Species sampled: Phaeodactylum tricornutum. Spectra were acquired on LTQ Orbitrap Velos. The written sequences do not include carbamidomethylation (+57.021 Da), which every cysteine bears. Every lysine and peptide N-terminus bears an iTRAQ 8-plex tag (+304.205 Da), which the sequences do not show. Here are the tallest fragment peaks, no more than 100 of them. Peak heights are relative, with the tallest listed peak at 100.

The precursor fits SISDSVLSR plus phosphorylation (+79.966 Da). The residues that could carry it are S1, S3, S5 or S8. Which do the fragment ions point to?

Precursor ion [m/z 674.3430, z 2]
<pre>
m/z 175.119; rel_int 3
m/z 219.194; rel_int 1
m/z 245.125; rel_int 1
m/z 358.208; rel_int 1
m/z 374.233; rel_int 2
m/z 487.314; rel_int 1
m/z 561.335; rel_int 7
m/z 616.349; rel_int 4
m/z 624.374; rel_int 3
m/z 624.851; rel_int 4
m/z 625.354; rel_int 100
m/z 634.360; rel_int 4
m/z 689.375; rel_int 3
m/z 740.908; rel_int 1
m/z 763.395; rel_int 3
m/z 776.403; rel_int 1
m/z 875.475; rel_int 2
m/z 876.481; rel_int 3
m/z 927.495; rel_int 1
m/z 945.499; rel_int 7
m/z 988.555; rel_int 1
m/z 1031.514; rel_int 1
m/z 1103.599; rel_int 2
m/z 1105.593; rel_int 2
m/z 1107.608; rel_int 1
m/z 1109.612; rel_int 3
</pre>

Judged by y7 at 763.395 and y8 at 876.481, the fit is to S1 and not to S3. Modification at S1 explains y5 at 561.335, y7 at 763.395 and y8 at 876.481; modification at S5 does not. Placement on S1 fits y5 at 561.335, y7 at 763.395 and y8 at 876.481; placement on S8 does not. It sits on S1: S[Phospho]ISDSVLSR.

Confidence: near certain, 99%
Annotation:
  175.119 y1
  561.335 y5
  763.395 y7
  876.481 y8
  245.125 y2-NH3
  358.208 y3-NH3
  487.314 b2-H3PO4
  689.375 b4-H3PO4
  776.403 b5-H3PO4
  875.475 b6-H3PO4
  988.555 b7-H3PO4
  625.354 precursor-H3PO4++